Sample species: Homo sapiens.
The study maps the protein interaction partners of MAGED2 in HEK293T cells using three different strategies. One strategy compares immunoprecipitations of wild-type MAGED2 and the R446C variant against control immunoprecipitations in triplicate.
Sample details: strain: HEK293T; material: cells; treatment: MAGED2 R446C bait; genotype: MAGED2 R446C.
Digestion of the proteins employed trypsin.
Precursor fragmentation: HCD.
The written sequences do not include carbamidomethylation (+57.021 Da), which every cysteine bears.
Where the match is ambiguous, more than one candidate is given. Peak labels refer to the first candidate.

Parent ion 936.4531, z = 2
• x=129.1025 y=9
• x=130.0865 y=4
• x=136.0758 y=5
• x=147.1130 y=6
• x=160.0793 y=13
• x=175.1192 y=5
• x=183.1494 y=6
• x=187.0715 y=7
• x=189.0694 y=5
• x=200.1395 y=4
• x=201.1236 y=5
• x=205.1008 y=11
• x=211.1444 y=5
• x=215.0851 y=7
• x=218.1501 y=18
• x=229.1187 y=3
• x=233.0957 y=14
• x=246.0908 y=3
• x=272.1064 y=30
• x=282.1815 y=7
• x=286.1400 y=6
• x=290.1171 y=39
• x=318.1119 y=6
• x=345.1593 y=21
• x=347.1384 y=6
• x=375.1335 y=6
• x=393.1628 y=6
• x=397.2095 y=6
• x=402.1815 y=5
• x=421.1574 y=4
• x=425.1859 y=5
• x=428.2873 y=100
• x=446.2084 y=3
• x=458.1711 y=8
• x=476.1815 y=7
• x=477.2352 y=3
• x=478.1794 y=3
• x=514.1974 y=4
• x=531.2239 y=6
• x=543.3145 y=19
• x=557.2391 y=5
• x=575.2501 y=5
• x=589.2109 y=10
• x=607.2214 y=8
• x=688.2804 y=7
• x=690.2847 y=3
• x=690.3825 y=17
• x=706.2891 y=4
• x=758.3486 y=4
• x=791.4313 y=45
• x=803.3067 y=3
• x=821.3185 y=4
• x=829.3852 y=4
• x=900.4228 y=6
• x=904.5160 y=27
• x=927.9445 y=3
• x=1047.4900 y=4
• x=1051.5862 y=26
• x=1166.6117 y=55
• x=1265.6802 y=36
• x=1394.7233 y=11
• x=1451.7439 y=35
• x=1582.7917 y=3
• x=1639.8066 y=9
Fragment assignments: 129.1025: y1-H2O; 130.0865: y1-NH3; 147.1130: y1; 183.1494: int PI-CO; 187.0715: int GE; 189.0694: int GM; 200.1395: y2-H2O; 201.1236: y2-NH3; 205.1008: a2; 211.1444: int PI; 215.0851: b2-H2O; 218.1501: y2; 229.1187: int EV; 233.0957: b2; 246.0908: int GMG; 272.1064: b3-H2O; 282.1815: int PIA; 286.1400: int GEV; 290.1171: b3; 318.1119: int MGE; 347.1384: int TGMG; 375.1335: int GMGE; 393.1628: a4; 397.2095: int DPIA; 421.1574: b4; 428.2873: y4; 477.2352: int DFLT; 478.1794: b5; 543.3145: y5; 589.2109: b6-H2O; 607.2214: b6; 688.2804: b7-H2O; 690.3825: y6; 706.2891: b7; 791.4313: y7; 803.3067: b8-H2O; 821.3185: b8; 904.5160: y8; 927.9445: precursor-NH3^2+; 1051.5862: y9; 1166.6117: y10; 1265.6802: y11; 1394.7233: y12; 1451.7439: y13; 1582.7917: y14; 1639.8066: y15
Top hit: MTGMGEVDFLTFDPIAK
Confidence in the match: confident
Modified residues: none
Formula: C84H130N18O26S2
Theoretical neutral mass: 1870.8845 Da
Mass error: +3.8 ppm
Intensity explained: 85%
From protein: TATA box-binding protein-associated factor RNA polymerase I subunit B (TAF1B, Q53T94)
Protein positions: 331-347
Organism: Homo sapiens
Observed mass: 1870.892 Da
Stretches of unproven order: M1-T2, P14-I15